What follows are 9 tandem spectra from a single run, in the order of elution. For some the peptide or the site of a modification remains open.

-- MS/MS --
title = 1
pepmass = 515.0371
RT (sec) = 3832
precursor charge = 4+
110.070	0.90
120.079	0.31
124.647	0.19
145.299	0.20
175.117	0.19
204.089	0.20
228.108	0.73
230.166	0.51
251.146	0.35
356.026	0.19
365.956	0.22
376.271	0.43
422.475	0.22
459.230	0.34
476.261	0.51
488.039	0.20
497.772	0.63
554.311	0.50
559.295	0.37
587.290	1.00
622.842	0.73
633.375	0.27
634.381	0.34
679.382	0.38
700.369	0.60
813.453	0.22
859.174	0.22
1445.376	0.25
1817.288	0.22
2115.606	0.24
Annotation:
376.271: y1
497.772: y6++
554.311: y7++
622.842: y8++
679.382: y9++
459.230: b2
587.290: b3
700.369: b4
813.453: b5
559.295: a3
251.146: internal LH
110.070: Imm-H
120.079: Imm-F
230.166: intact tag
What it could be:
1) (+229.16)-NN(+0.98)QLLHLAFREDK(+229.16) 60%
2) (+229.16)-N(+0.98)NQLLHLAFREDK(+229.16) 35%
Taxon: Mus musculus

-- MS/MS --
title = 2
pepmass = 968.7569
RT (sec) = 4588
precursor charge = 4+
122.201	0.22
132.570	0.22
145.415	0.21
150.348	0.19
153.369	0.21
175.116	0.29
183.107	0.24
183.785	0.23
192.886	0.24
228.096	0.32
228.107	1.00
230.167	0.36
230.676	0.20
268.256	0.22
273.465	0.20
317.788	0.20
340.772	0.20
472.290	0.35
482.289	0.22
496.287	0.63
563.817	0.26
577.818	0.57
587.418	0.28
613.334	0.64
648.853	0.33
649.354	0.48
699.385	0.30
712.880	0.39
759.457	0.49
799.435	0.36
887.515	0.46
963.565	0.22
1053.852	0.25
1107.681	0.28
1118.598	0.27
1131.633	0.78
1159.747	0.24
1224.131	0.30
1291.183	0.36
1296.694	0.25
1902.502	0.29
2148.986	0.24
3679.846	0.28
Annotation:
175.116: y1
759.457: y7
887.515: y8
1131.633: y10
1224.131: y21++
587.418: b1
496.287: b4++
577.818: b5++
613.334: b6++
1296.694: b7
648.853: b7++
712.880: b8++
3679.846: b28-NH3
230.167: intact tag
649.354: b7++ 13C
What it could be:
1) (+229.16)-K(+229.16)C(+57.02)PFYAAQPDK(+229.16)GTLGGSNC(+57.02)PFQTTVAVLR with an M+1 precursor 85%
2) (+229.16)-K(+229.16)C(+57.02)PFYAAQPDK(+229.16)GTLGGSN(+0.98)C(+57.02)PFQTTVAVLR 5%
Share of listed intensity explained: 46%; Taxon: Mus musculus

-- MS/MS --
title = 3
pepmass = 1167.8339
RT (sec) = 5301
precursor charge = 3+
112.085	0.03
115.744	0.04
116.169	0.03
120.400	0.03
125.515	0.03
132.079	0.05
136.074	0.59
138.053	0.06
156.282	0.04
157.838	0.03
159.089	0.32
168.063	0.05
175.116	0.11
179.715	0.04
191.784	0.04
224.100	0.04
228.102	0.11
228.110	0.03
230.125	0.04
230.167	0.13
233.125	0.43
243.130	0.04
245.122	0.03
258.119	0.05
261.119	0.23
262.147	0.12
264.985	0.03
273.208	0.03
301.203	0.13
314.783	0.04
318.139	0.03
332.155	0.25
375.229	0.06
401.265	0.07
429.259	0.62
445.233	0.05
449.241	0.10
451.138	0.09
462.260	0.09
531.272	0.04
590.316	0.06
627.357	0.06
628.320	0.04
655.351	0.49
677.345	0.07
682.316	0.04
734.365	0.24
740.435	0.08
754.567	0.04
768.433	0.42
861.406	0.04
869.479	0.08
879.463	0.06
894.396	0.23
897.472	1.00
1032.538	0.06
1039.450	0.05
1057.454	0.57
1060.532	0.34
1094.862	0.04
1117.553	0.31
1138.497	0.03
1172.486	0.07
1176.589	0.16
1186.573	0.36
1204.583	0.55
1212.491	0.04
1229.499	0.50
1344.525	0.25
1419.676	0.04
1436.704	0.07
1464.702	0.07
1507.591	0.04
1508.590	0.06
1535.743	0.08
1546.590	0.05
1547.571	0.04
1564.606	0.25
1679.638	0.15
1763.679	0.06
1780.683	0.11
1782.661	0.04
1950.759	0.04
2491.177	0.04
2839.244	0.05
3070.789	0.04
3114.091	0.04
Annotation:
175.116: y1
262.147: y2
375.229: y3
462.260: y4
590.316: y5
677.345: y6
734.365: y7
894.396: y8
1057.454: y9
1172.486: y10
1229.499: y11
1344.525: y12
1507.591: y13
1564.606: y14
1679.638: y15
1780.683: y16
301.203: b1
429.259: b2
655.351: b4
768.433: b5
897.472: b6
1060.532: b7
1117.553: b8
1204.583: b9
1464.702: b11
1535.743: b12
245.122: y2-NH3
445.233: y4-NH3
1039.450: y9-H2O
1546.590: y14-H2O
1547.571: y14-NH3
879.463: b6-H2O
1186.573: b9-H2O
273.208: a1
401.265: a2
627.357: a4
740.435: a5
869.479: a6
1032.538: a7
1176.589: a9
1436.704: a11
230.125: internal AW-CO
233.125: internal PY-CO
243.130: internal EL
258.119: internal AW
261.119: internal PY
332.155: internal PYA
451.138: internal N(+0.98)GYD
112.085: Imm-R-NH3
136.074: Imm-Y
159.089: Imm-W
230.167: intact tag
1508.590: y13 13C
What it could be:
1) (+229.16)-AQPELEYGSPYAWTN(+0.98)GYDGDYC(+57.02)GSQSLSR 90%
Error: -14.5 ppm; Share of listed intensity explained: 88%; Taxon: Mus musculus

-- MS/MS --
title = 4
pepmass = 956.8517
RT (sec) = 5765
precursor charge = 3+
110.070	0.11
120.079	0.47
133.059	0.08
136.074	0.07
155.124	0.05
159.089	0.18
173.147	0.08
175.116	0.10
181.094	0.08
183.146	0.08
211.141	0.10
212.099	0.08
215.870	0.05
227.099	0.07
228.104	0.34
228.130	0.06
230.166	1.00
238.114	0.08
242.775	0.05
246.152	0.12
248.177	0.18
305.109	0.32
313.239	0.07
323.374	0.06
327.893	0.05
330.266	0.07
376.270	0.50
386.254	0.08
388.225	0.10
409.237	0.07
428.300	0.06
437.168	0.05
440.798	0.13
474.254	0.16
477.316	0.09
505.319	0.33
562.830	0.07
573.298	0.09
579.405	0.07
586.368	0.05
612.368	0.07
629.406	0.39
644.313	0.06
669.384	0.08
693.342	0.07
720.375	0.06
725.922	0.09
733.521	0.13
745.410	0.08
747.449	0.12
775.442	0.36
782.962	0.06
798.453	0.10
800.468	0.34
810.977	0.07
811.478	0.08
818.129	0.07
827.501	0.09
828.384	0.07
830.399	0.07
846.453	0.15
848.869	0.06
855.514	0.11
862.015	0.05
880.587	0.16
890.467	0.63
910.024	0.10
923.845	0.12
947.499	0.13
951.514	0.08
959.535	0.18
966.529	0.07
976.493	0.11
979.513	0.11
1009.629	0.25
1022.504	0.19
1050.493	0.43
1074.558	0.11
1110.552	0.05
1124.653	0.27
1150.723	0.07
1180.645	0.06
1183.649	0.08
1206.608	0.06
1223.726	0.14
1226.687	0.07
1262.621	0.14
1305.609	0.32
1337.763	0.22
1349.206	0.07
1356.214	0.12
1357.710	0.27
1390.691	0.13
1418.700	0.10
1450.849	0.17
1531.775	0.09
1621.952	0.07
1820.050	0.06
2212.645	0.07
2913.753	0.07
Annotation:
376.270: y1
733.521: y2
880.587: y3
440.798: y3++
1009.629: y4
505.319: y4++
1124.653: y5
562.830: y5++
1223.726: y6
612.368: y6++
1337.763: y7
669.384: y7++
1450.849: y8
725.922: y8++
810.977: y10++
910.024: y12++
775.442: b4
388.225: b4++
890.467: b5
1050.493: b6
1305.609: b9
1418.700: b10
1531.775: b11
747.449: a4
1022.504: a6
120.079: Imm-F
230.166: intact tag
811.478: y10++ 13C
What it could be:
1) (+229.16)-GFLK(+100.02)DC(+57.02)PTGILNVDEFK(+229.16)K(+229.16) 90%
Error: -13.2 ppm; Share of listed intensity explained: 48%; Taxon: Mus musculus

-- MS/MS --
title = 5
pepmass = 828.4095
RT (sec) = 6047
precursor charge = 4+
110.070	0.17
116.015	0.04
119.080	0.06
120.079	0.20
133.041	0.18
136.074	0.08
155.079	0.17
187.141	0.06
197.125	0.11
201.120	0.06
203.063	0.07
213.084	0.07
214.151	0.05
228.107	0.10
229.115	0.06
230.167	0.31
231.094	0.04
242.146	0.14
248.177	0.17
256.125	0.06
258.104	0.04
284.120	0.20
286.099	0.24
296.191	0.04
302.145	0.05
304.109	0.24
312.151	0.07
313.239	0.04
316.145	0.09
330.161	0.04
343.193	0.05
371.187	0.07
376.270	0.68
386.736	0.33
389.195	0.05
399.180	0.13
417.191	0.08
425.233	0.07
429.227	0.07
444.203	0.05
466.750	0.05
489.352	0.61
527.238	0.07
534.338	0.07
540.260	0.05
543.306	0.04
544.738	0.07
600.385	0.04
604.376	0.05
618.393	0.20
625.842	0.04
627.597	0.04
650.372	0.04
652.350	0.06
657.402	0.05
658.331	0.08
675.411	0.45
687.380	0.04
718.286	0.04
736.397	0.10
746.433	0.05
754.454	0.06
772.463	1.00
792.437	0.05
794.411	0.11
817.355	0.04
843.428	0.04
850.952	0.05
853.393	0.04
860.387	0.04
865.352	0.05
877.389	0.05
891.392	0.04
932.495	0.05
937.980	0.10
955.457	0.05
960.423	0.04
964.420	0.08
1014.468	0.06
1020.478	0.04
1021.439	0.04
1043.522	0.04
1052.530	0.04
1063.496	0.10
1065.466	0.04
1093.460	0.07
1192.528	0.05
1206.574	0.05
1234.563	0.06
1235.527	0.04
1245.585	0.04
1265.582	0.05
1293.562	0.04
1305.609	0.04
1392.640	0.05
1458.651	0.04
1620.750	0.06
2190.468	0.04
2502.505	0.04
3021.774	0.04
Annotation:
376.270: y1
489.352: y2
618.393: y3
675.411: y4
772.463: y5
386.736: y5++
932.495: y6
466.750: y6++
1063.496: y16++
203.063: b2
304.109: b3
417.191: b4
658.331: b6
860.387: b8
600.385: y3-H2O
657.402: y4-H2O
754.454: y5-H2O
286.099: b3-H2O
399.180: b4-H2O
527.238: b5-H2O
955.457: b9-H2O
389.195: a4
155.079: internal PG
201.120: internal IS
213.084: internal ET-H2O
214.151: internal LQ-CO
229.115: internal DL
231.094: internal ET
242.146: internal LQ
284.120: internal PGE
312.151: internal DTL-H2O
316.145: internal ISD
330.161: internal DTL
343.193: internal TLQ
429.227: internal ISDL
444.203: internal QISD
120.079: Imm-F
133.041: Imm-C(cam)
230.167: intact tag
What it could be:
1) SDTLQISDLLVSESREEFVETC(+57.02)PGELK(+229.16) 90%
Error: -12.1 ppm; Share of listed intensity explained: 65%; Taxon: Mus musculus

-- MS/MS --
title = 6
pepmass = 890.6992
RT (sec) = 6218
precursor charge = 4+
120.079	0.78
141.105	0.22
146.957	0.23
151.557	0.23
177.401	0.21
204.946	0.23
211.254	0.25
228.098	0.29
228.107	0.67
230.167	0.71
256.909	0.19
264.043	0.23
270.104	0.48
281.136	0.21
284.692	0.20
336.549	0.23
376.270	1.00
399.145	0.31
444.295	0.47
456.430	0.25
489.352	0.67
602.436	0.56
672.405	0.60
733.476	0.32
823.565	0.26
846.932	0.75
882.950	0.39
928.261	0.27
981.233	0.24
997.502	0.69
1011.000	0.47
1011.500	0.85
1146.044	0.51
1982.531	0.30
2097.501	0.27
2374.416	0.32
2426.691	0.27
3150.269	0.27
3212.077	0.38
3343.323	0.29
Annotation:
376.270: y1
489.352: y2
602.436: y3
733.476: y4
444.295: b2
672.405: b4
846.932: b14++
1011.000: b17++
270.104: internal PGD
399.145: internal EPGD
120.079: Imm-F
230.167: intact tag
1011.500: b17++ 13C
What it could be:
1) (+229.16)-ITLN(+0.98)NVGHLRGDGDAQEPGDEFFNMLIK(+229.16) 85%
Error: -14.2 ppm; Share of listed intensity explained: 50%; Taxon: Mus musculus

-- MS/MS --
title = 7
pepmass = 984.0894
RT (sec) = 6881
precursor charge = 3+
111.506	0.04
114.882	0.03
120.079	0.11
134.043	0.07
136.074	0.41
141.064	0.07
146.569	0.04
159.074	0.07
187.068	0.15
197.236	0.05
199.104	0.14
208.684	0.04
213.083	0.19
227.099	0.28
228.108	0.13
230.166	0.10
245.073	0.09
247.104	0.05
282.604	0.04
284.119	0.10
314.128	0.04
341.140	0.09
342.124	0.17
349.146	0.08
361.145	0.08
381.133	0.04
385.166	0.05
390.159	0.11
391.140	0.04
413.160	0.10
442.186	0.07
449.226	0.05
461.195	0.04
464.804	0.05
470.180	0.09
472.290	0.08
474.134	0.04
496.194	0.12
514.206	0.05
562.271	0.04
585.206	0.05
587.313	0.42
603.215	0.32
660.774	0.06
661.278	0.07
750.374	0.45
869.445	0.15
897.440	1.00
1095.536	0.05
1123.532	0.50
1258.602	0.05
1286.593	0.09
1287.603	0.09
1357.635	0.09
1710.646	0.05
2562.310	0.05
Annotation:
134.043: y1
391.140: y4
603.215: y6
472.290: b2
587.313: b3
750.374: b4
897.440: b5
1123.532: b7
1286.593: b8
1357.635: b9
245.073: y2-H2O
585.206: y6-H2O
869.445: a5
1095.536: a7
1258.602: a8
159.074: internal DA-CO
187.068: internal DA
199.104: internal TP
213.083: internal PD
227.099: internal PE
284.119: internal PDA
314.128: internal TPD
341.140: internal PDAG
342.124: internal PED
349.146: internal YAN
385.166: internal DATP
390.159: internal PEY
413.160: internal PEDA
461.195: internal PEYA
470.180: internal PDAGE
514.206: internal PEDAT
120.079: Imm-F
136.074: Imm-Y
230.166: intact tag
1287.603: b8 13C
What it could be:
1) (+229.16)-IEDYFPEYANYTVPEDATPDAGED 90%
Error: -15.4 ppm; Share of listed intensity explained: 83%; Taxon: Mus musculus

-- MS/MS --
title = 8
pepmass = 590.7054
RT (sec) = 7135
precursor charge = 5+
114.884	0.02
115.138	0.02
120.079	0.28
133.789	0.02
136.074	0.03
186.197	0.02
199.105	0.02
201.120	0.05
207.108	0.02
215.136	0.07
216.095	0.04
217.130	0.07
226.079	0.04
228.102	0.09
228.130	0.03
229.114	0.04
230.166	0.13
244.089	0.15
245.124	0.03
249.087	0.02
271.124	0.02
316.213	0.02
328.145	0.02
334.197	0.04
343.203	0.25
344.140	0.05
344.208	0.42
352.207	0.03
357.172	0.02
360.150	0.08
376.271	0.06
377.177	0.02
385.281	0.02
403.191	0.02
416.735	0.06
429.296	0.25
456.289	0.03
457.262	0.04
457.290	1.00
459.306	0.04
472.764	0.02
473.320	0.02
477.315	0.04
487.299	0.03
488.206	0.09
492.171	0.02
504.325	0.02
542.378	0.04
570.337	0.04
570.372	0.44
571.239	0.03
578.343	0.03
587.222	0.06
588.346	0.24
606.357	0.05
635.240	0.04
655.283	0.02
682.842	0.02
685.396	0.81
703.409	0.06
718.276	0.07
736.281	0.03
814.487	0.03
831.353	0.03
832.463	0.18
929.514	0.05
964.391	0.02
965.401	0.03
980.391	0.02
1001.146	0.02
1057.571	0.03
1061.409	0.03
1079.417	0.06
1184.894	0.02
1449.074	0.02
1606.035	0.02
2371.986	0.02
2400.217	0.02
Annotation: no ion series assigned
What it could be: unassigned

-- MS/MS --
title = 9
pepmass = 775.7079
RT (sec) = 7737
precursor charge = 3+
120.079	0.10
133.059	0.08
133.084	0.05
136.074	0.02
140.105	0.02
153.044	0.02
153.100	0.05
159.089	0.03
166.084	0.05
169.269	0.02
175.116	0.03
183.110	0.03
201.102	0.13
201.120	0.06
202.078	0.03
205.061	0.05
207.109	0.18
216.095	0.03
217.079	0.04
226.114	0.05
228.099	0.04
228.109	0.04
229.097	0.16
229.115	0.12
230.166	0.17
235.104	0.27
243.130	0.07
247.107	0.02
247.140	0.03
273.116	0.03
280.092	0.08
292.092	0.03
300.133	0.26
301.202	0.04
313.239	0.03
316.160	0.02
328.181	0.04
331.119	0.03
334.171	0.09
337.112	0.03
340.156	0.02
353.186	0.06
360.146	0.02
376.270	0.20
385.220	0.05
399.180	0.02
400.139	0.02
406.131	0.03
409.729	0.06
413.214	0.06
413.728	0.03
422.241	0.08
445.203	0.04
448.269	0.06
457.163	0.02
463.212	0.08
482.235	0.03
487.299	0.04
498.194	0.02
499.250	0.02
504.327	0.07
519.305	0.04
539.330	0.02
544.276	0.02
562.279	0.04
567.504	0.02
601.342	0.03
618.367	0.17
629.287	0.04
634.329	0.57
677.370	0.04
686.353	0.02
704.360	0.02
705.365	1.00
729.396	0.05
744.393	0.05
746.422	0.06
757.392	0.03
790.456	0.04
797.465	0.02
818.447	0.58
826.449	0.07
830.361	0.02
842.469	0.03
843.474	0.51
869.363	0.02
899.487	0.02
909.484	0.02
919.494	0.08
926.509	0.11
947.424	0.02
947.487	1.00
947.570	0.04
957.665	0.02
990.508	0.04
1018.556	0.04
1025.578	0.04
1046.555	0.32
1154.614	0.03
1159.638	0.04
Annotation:
133.059: y1
280.092: y2
337.112: y3
301.202: b1
448.269: b2
519.305: b3
634.329: b4
705.365: b5
818.447: b6
947.487: b7
1046.555: b8
1159.638: b9
216.095: y2-CH4SO
273.116: y3-CH4SO
360.146: y4-CH4SO
406.131: y4-H2O
677.370: a5
790.456: a6
919.494: a7
1018.556: a8
183.110: internal LS-H2O
201.102: internal PM-CO
201.120: internal LS
202.078: internal NS
205.061: internal GM(+15.99)
217.079: internal SE
229.097: internal PM
229.115: internal EV
243.130: internal LE
292.092: internal SGM(+15.99)
300.133: internal PMA
331.119: internal SEN
413.214: internal IPMA
629.287: internal PMALSE
120.079: Imm-F
230.166: intact tag
What it could be:
1) (+229.16)-AFADALEVIPMALSENSGM(+15.99)N 99%
Error: -9.1 ppm; Share of listed intensity explained: 61%; Taxon: Mus musculus

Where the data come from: The biological material was derived from Mus musculus. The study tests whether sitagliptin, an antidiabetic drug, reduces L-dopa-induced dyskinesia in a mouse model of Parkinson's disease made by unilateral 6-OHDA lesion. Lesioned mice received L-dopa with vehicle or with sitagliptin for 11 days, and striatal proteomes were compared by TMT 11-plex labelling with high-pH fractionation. Striatal proteins digested on S-Trap with trypsin/LysC, TMT 11-plex labelled, pooled, high-pH reversed-phase fractionated into 24 fractions; nanoLC on C18 with Orbitrap Exploris 240 plus FAIMS Pro (CV -45/-60), HCD MS/MS. Recorded for this sample: run type: fraction series; material: striatum; mixed conditions: vehicle + L-dopa and sitagliptin + L-dopa; fraction: fraction 05. The enzyme used for digestion was trypsin. Fragmentation by HCD; spectra measured on Orbitrap Exploris 240.